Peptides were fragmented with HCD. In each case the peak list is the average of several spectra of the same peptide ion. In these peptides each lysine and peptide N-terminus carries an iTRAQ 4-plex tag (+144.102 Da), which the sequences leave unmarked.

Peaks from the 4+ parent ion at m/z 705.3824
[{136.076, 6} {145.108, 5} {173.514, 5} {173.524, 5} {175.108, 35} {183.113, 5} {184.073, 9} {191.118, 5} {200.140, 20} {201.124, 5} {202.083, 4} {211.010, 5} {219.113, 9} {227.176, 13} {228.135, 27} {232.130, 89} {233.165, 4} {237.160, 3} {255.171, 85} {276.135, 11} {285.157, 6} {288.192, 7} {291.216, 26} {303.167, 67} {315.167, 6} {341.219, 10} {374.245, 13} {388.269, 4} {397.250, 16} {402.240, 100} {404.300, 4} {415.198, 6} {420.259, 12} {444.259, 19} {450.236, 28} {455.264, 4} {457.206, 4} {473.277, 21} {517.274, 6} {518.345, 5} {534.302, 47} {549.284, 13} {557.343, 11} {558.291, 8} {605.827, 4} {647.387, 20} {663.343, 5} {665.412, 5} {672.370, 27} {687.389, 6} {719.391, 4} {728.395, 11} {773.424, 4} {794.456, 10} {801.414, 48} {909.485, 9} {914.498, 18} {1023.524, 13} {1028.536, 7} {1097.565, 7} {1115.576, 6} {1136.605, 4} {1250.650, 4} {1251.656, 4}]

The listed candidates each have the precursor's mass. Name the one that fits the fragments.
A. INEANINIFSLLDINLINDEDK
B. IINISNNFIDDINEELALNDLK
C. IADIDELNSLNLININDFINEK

It's C: IADIDELNSLNLININDFINEK.

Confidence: almost certain, 99%
Ions assigned: tag ion = 145.108; y1+ = 291.216; internal LNS = 315.167; internal LNL = 341.219; y2+ = 420.259; b3+ = 444.259; internal NLIN = 455.264; internal NIND = 457.206; y3-NH3+ = 517.274; y3+ = 534.302; b4+ = 557.343; y4+ = 647.387; b5+ = 672.370; a6+ = 773.424; y5+ = 794.456; b6+ = 801.414; y6+ = 909.485; b7+ = 914.498; y7+ = 1023.524; b8+ = 1028.536; b9-H2O+ = 1097.565; b9+ = 1115.576; y8+ = 1136.605; y9+ = 1250.650; y9+ 13C = 1251.656